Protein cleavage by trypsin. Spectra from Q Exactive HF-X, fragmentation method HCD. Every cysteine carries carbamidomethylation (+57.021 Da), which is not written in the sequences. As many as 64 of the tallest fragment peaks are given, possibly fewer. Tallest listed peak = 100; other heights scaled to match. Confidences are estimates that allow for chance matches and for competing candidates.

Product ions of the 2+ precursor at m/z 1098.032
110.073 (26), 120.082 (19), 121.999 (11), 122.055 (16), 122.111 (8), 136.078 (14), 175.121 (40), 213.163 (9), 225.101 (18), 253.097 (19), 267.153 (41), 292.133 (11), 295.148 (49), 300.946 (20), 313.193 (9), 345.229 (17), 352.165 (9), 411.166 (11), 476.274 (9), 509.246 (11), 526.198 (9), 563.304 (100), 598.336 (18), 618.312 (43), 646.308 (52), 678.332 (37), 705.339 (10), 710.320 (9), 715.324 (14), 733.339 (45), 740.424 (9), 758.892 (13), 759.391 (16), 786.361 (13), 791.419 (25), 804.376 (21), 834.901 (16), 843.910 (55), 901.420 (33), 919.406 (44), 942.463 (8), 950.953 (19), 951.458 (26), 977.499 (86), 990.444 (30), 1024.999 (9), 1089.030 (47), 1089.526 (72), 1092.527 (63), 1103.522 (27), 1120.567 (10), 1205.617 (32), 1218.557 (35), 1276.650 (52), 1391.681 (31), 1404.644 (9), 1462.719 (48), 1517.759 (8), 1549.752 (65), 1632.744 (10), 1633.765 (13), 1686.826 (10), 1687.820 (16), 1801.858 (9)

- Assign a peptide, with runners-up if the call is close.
  FFVDHSADAIDWLDSMGIR, very high, 99%

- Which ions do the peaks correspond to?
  {"175.121": "y1+", "345.229": "y3+", "476.274": "y4+", "563.304": "y5+", "678.332": "y6+", "791.419": "y7+", "977.499": "y8+", "1092.527": "y9+", "1205.617": "y10+", "1276.650": "y11+", "1391.681": "y12+", "1462.719": "y13+", "1549.752": "y14+", "843.910": "y15++", "901.420": "y16++", "950.953": "y17++", "295.148": "b2+", "509.246": "b4+", "646.308": "b5+", "733.339": "b6+", "804.376": "b7+", "919.406": "b8+", "990.444": "b9+", "1103.522": "b10+", "1218.557": "b11+", "1404.644": "b12+", "1632.744": "b14+", "834.901": "y15-H2O++", "715.324": "b6-H2O+", "786.361": "b7-H2O+", "267.153": "a2+", "618.312": "a5+", "705.339": "a6+", "1089.030": "parent-H2O++", "225.101": "int. HS", "253.097": "int. DH", "352.165": "int. VDH", "411.166": "int. DHSA", "110.073": "Imm-H", "120.082": "Imm-F", "951.458": "y17++ 13C", "1089.526": "parent-H2O++ 13C"}

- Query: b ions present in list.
  b2, b4, b5, b6, b7, b8, b9, b10, b11, b12 and b14.

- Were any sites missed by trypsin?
  Missed sites: 0.

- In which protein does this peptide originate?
  Flavocytochrome c (RAK27_07835, A0AAW9K2B2, Carnobacterium maltaromaticum), residues 149 to 167.